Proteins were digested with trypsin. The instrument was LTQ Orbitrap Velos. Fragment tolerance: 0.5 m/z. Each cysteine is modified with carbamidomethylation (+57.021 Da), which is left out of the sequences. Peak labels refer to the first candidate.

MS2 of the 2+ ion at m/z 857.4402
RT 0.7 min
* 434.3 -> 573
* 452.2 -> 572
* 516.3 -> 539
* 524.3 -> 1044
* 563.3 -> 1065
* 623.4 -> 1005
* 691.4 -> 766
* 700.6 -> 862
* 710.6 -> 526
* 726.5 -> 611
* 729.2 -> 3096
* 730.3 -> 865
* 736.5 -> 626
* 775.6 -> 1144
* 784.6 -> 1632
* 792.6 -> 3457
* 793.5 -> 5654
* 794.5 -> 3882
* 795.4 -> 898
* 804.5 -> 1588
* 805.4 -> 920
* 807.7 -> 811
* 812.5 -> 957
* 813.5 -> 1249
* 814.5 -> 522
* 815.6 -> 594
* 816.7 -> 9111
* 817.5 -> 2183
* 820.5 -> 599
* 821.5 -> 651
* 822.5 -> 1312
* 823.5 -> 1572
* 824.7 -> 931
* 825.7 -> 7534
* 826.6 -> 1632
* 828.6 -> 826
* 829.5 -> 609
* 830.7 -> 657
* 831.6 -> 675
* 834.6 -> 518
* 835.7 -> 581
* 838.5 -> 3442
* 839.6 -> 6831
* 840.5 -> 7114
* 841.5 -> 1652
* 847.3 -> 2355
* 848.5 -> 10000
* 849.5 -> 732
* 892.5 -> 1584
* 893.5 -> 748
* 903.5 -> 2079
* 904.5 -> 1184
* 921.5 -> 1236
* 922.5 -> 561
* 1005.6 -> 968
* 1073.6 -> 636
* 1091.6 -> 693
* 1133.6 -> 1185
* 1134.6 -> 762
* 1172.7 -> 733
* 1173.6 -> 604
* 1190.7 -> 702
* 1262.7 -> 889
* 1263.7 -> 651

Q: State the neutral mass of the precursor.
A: 1712.866 Da, found by subtracting 1.00728 from the m/z and multiplying the difference by 2.

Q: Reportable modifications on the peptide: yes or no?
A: Yes, it has oxidation on M12.

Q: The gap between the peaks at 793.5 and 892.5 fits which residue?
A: The gap is 99.0, which matches valine (V), residue mass 99.1.

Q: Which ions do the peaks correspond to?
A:
524.3	y(4)
623.4	y(5) +V
736.5	y(6) +L
793.5	y(7) +G
892.5	y(8) +V
1005.6	y(9) +L
1133.6	y(10) +Q
1262.7	y(11) +E
700.6	y(12)++ +H
729.2	y(13)++ +G
452.2	b(4)
822.5	b(7) +EQL
921.5	b(8) +V
1091.6	b(10) +GL
1190.7	b(11) +V
434.3	b(4)-H2O
563.3	b(5)-H2O
804.5	b(7)-H2O
903.5	b(8)-H2O
1073.6	b(10)-H2O
1172.7	b(11)-H2O
848.5	precursor-H2O++
922.5	b(8) 13C
1134.6	y(10) 13C
1263.7	y(11) 13C

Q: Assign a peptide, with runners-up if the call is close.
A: EKGHEQLVGLVM[Oxidation]TEK
Posterior probability: 99%

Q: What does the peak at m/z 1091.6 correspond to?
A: Ion b(10) is the peak at m/z 1091.6: the first 10 residues (EKGHEQLVGL), charge 1+.